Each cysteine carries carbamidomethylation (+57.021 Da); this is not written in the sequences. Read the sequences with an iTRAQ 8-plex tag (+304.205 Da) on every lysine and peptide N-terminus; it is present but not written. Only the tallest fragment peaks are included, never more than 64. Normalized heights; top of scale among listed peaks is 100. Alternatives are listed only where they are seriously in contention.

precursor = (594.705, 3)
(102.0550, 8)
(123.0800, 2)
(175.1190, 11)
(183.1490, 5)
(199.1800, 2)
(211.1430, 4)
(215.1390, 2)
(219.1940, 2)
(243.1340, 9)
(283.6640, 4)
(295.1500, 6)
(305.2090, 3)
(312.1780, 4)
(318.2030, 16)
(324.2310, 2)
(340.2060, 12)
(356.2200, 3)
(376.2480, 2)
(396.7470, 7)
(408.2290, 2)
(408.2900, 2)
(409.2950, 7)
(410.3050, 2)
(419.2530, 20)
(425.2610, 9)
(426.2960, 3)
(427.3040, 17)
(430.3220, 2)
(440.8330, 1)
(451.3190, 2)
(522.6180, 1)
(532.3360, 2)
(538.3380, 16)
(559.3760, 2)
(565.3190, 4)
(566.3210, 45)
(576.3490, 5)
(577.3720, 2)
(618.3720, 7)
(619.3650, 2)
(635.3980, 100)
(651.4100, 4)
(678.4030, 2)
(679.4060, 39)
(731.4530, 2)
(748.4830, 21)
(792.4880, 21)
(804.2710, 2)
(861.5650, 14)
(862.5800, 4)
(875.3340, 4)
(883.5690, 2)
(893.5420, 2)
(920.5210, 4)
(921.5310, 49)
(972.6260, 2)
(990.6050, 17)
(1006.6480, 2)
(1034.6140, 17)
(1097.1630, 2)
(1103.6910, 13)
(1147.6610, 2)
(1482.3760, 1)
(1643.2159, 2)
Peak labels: 102.0550: E immonium; 175.1190: y1; 183.1490: internal LP-CO; 211.1430: internal LP; 215.1390: internal LE-CO; 243.1340: internal LE; 295.1500: y2-NH3; 305.2090: whole tag; 312.1780: y2; 318.2030: y5++; 356.2200: internal LLE; 408.2290: y3-NH3; 419.2530: b1; 425.2610: y3; 538.3380: y4; 566.3210: b2; 618.3720: y5-NH3; 635.3980: y5; 651.4100: a3; 679.4060: b3; 731.4530: y6-NH3; 748.4830: y6; 792.4880: b4; 861.5650: y7; 893.5420: a5; 921.5310: b5; 990.6050: y8; 1034.6140: b6; 1103.6910: y9
Peptide: NFLLELLPLLHR (0.99)
Elemental formula: C78[13C]7H140N21[15N]O19
Bond coverage: 11 of 11
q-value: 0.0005
From protein: CCR4-Not complex component Not1 C-terminal domain-containing protein (PHATR_10354, B5Y5J2)
Measured neutral mass: 1781.093 Da

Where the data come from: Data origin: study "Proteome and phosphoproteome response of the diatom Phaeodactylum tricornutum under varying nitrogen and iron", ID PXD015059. Species: Phaeodactylum tricornutum. Conditions of this sample: material: cells. The digestion used trypsin. The instrument in this experiment was LTQ Orbitrap Velos.